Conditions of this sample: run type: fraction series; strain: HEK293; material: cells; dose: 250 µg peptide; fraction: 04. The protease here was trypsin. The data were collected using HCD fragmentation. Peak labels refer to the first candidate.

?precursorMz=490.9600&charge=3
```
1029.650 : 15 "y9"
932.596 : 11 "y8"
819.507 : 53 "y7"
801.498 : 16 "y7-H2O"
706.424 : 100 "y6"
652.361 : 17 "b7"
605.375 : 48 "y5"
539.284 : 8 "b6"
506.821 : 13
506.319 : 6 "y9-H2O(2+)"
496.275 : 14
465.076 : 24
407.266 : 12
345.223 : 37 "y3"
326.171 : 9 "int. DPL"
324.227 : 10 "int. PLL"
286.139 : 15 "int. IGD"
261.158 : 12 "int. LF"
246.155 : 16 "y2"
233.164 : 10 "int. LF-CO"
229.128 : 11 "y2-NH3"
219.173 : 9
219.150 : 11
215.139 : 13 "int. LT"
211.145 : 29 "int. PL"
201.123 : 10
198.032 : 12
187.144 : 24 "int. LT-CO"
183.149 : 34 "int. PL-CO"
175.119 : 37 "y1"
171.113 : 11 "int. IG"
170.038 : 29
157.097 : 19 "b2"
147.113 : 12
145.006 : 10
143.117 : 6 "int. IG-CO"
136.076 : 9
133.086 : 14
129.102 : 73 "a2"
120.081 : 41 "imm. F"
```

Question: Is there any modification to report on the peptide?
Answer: Nope.

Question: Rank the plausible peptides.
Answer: GVIGDPLLTLFVAR [very high]

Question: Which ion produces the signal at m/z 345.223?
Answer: The peak at m/z 345.223 is y3: the last 3 residues (VAR), charge 1+.

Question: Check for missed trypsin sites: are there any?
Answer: None.